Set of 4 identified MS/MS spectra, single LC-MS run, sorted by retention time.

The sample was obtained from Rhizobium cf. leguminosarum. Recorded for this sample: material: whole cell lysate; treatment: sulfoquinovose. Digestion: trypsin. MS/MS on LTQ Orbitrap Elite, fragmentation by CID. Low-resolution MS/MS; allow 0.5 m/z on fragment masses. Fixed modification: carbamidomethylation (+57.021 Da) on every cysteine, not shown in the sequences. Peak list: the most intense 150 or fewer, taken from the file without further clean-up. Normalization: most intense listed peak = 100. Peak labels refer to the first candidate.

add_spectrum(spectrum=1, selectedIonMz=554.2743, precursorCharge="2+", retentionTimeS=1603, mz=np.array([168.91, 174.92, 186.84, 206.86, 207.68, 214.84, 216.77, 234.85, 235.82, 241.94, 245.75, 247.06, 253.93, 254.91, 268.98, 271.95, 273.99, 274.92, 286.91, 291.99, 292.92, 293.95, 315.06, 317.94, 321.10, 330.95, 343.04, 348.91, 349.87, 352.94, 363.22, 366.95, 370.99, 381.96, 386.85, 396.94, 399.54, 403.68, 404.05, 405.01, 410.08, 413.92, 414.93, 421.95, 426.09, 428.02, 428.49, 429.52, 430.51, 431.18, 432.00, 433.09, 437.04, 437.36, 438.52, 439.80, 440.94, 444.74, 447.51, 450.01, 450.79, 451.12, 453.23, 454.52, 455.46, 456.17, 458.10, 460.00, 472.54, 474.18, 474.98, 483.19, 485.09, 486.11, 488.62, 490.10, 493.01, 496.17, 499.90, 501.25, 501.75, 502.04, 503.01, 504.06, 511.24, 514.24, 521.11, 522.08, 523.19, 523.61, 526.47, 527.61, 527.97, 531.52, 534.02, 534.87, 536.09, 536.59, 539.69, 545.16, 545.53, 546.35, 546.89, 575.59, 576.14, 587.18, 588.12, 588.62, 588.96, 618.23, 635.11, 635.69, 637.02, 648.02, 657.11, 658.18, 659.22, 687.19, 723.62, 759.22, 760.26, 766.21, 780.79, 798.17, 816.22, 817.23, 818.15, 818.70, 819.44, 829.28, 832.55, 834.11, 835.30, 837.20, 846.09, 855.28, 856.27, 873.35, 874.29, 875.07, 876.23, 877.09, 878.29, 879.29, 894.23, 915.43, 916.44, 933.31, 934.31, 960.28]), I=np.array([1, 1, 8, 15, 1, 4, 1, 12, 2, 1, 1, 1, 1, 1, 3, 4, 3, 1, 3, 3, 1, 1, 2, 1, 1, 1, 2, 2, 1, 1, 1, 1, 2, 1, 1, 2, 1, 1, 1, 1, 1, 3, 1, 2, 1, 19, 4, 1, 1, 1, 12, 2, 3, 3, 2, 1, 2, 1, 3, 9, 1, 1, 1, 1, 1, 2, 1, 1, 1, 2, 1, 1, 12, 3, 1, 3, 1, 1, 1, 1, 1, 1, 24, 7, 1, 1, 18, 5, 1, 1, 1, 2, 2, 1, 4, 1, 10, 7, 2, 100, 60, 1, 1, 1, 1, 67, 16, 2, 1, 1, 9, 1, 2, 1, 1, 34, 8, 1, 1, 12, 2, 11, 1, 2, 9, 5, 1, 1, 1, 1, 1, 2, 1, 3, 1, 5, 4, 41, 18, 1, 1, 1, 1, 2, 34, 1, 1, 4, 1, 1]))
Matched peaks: 490.10 = y4+; 587.18 = y5+; 658.18 = y6+; 759.22 = y7+; 816.22 = y8+; 873.35 = y9+; 437.04 = y9++; 234.85 = b2+; 291.99 = b3+; 348.91 = b4+; 450.01 = b5+; 521.11 = b6+; 933.31 = b10+; 855.28 = y9-H2O+; 428.02 = y9-H2O++; 432.00 = b5-H2O+; 503.01 = b6-H2O+; 206.86 = a2+; 545.16 = precursor-H2O++; 433.09 = b5-H2O+ 13C; 522.08 = b6+ 13C; 588.12 = y5+ 13C; 659.22 = y6+ 13C; 760.26 = y7+ 13C; 874.29 = y9+ 13C; 934.31 = b10+ 13C
Sequence: SFGGTAPSEVR (confidence 0.99)
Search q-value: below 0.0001
Order taken from the database: S1-F2, S8-V10

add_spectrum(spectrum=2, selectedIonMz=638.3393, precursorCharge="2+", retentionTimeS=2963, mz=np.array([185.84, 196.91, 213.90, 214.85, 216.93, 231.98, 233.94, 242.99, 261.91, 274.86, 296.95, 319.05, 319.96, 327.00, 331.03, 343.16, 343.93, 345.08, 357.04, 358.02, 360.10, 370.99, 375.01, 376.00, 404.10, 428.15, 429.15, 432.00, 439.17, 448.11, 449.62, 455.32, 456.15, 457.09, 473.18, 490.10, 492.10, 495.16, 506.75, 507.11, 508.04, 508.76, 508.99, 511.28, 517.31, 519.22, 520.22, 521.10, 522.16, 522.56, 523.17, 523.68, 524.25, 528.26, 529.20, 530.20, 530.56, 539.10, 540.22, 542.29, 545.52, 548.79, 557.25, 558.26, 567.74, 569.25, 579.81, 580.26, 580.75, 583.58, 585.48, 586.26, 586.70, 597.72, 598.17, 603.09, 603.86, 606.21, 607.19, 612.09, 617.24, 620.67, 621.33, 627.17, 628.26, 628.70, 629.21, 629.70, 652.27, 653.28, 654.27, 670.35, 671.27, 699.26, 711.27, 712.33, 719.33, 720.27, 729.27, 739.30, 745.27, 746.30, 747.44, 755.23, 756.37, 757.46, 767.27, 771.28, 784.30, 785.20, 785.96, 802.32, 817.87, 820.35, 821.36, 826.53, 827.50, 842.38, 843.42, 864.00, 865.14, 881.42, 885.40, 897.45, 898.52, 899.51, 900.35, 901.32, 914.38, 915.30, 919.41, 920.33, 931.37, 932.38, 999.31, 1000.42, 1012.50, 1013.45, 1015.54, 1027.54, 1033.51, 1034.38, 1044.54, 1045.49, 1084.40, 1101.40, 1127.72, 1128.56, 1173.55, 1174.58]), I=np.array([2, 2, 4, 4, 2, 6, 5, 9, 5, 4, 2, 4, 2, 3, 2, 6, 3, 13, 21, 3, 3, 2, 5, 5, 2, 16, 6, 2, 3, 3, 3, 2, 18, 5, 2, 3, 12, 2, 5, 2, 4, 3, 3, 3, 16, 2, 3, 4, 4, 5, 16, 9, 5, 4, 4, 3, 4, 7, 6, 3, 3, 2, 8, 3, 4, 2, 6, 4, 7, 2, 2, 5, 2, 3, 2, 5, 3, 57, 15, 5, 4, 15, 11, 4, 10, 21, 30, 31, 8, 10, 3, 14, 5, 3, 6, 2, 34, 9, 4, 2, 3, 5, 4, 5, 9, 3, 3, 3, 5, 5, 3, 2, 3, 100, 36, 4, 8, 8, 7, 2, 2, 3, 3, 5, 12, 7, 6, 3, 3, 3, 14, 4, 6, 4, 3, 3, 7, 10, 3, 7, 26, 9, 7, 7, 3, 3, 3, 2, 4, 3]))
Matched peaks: 231.98 = y2+; 345.08 = y3+; 492.10 = y4+; 606.21 = y5+; 719.33 = y6+; 820.35 = y7+; 919.41 = y8+; 1033.51 = y9+; 517.31 = y9++; 242.99 = b2+; 357.04 = b3+; 456.15 = b4+; 557.25 = b5+; 670.35 = b6+; 784.30 = b7+; 931.37 = b8+; 1044.54 = b9+; 1101.40 = b10+; 802.32 = y7-H2O+; 439.17 = b4-NH3+; 652.27 = b6-H2O+; 653.28 = b6-NH3+; 767.27 = b7-NH3+; 914.38 = b8-NH3+; 1084.40 = b10-NH3+; 428.15 = a4+; 756.37 = a7+; 629.21 = precursor-H2O++; 358.02 = b3+ 13C; 457.09 = b4+ 13C; 558.26 = b5+ 13C; 607.19 = y5+ 13C; 654.27 = b6-NH3+ 13C; 671.27 = b6+ 13C; 720.27 = y6+ 13C; 821.36 = y7+ 13C; 920.33 = y8+ 13C; 932.38 = b8+ 13C; 1034.38 = y9+ 13C
Sequence: LENVTLNM(ox)LGR (confidence 0.99)
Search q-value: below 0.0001
Order taken from the database: L1-E2

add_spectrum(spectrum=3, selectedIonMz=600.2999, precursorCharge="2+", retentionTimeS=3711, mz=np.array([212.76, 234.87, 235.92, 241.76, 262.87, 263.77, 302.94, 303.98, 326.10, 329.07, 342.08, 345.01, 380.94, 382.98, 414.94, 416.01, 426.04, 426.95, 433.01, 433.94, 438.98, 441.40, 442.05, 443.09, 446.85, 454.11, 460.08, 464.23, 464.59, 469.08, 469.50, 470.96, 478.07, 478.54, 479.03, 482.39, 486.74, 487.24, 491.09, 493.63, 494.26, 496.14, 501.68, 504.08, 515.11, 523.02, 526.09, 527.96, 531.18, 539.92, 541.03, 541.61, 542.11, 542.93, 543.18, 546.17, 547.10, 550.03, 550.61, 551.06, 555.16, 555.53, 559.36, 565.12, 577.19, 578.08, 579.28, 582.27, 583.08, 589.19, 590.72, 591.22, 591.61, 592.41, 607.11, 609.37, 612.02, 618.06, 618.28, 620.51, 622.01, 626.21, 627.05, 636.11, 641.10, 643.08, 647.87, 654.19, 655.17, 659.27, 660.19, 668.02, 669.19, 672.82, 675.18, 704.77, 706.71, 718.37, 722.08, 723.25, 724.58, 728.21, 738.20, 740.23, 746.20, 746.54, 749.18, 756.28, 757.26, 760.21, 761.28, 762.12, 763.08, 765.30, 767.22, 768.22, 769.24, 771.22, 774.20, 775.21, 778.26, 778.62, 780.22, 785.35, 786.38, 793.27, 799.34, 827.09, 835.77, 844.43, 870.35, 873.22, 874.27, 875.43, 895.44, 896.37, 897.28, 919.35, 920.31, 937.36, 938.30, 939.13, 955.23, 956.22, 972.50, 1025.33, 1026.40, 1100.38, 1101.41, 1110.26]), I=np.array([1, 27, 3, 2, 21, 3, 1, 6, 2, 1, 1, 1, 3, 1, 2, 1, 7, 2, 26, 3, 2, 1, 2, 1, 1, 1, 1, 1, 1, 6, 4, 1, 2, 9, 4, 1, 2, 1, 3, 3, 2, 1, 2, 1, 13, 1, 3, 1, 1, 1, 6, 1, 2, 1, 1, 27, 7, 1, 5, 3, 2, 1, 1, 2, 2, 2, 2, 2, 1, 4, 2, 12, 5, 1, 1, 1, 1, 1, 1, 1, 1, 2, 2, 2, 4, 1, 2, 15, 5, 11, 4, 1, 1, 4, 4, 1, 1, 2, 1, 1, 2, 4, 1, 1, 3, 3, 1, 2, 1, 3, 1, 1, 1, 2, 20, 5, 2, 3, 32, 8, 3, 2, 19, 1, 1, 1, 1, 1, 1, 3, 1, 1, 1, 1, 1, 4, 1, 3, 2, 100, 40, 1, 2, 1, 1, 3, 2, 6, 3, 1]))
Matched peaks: 303.98 = y2+; 433.01 = y3+; 546.17 = y4+; 659.27 = y5+; 774.20 = y6+; 937.36 = y7+; 469.08 = y7++; 1100.38 = y8+; 550.61 = y8++; 262.87 = b2+; 426.04 = b3+; 541.03 = b4+; 654.19 = b5+; 767.22 = b6+; 896.37 = b7+; 1025.33 = b8+; 414.94 = y3-H2O+; 919.35 = y7-H2O+; 234.87 = a2+; 626.21 = a5+; 591.22 = precursor-H2O++; 426.95 = b3+ 13C; 433.94 = y3+ 13C; 547.10 = y4+ 13C; 655.17 = b5+ 13C; 660.19 = y5+ 13C; 768.22 = b6+ 13C; 775.21 = y6+ 13C; 897.28 = b7+ 13C; 938.30 = y7+ 13C; 1026.40 = b8+ 13C; 1101.41 = y8+ 13C
Sequence: VYYDLLEER (confidence 0.99)
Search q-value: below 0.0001
Order taken from the database: none

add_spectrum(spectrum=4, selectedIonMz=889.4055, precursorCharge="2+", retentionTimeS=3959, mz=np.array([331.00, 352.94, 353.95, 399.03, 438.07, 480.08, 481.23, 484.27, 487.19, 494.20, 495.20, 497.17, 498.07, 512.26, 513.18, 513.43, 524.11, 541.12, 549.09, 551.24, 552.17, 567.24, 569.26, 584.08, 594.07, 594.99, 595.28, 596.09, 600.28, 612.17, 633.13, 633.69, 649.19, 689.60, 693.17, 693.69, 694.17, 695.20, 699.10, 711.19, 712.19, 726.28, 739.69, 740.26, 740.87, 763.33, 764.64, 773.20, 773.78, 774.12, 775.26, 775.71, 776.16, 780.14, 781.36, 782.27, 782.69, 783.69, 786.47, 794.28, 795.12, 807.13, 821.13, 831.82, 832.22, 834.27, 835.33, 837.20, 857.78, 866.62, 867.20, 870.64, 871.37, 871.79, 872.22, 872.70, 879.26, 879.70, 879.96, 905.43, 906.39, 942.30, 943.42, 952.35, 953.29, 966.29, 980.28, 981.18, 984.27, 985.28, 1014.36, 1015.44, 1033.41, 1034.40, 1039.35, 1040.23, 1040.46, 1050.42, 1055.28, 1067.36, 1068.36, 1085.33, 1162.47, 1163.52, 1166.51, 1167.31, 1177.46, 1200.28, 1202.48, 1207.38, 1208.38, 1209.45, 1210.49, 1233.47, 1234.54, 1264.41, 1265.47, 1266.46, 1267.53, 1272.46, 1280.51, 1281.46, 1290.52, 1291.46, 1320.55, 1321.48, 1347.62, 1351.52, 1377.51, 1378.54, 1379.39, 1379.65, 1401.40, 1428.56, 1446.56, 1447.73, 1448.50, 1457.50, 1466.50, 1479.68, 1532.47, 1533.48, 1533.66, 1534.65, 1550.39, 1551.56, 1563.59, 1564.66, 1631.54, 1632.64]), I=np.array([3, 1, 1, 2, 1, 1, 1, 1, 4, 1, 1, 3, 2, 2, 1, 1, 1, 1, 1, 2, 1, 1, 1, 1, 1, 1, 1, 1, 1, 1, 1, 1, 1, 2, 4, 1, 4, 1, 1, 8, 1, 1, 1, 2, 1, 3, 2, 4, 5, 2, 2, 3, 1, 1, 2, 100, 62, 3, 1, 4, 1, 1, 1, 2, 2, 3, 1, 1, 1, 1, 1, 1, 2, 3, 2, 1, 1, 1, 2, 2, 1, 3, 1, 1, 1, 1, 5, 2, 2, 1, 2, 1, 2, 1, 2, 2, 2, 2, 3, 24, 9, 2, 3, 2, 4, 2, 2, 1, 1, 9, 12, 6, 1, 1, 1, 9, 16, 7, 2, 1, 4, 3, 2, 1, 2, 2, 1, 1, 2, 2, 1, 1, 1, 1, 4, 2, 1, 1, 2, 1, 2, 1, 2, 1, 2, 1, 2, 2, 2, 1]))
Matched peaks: 794.28 = y7+; 980.28 = y8+; 1067.36 = y9+; 1166.51 = y10+; 1280.51 = y11+; 782.27 = y14++; 711.19 = b7+; 773.20 = y14-H2O++; 694.17 = b7-NH3+; 399.03 = a4+; 695.20 = b7-NH3+ 13C; 712.19 = b7+ 13C; 795.12 = y7+ 13C; 981.18 = y8+ 13C; 1281.46 = y11+ 13C
Sequence: DVPDANVSWTDSNMVK (confidence 0.99)
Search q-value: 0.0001
Order taken from the database: D1-V2, P3-A5, T10-K16